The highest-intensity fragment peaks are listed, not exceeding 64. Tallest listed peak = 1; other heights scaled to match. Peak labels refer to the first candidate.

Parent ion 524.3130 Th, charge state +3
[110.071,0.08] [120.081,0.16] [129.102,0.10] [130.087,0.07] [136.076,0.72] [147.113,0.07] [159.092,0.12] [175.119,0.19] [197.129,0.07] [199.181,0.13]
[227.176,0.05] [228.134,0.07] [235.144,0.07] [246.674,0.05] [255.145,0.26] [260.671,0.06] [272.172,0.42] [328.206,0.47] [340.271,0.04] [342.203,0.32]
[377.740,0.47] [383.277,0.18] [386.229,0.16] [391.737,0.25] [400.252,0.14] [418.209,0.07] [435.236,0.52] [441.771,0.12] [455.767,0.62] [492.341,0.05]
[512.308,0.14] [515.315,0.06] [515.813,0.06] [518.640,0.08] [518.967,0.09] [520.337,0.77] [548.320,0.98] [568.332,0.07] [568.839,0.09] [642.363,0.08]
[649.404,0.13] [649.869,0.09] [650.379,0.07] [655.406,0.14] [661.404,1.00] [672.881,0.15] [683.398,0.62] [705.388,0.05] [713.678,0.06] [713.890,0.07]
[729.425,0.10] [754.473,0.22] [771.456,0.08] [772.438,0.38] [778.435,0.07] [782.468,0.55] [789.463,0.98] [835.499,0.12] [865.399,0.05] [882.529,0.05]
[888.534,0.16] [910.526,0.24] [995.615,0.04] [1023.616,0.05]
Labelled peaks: 661.404 y5 | 548.320 y4 | 789.463 y6 | 520.337 b4 | 136.076 immonium Y | 683.398 b5 | 455.767 b7 2+ | 782.468 b6 | 435.236 y3 | 272.172 y2 | 772.438 y6-NH3 | 342.203 b5 2+ | 255.145 y2-NH3 | 391.737 b6 2+ | 910.526 b7 | 754.473 a6 | 175.119 y1 | 383.277 b3 | 888.534 y7 | 672.881 y10 2+ | 512.308 b8 2+ | 655.406 a5 | 199.181 a2 | 729.425 y11 2+ | 110.071 immonium H | 518.640 precursor-NH3 3+ | 418.209 y3-NH3 | 228.134 int VQ | 650.379 b10 2+ | 260.671 b4 2+ | 882.529 a7 | 227.176 b2 | 492.341 a4 | 1023.616 b8 | 995.615 a8
Proposed peptide: LIRHYVQLLYPR
Chance of being right: 99%
Mods: none
Molecular formula: C75H119N21O16
Share of listed intensity explained: 77%
Protein: BEN domain-containing protein 3 (BEND3, Q5T5X7)
Position in protein: 613-624
Residues the ladder does not order: none

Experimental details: Source organism: Homo sapiens. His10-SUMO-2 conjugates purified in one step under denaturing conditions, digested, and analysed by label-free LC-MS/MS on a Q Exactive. Experimental condition: strain: U2OS; treatment: untreated; time: 0 h; extract: His10-SUMO-2 conjugate purification (denaturing). enzyme=trypsin. Fragmentation type: HCD.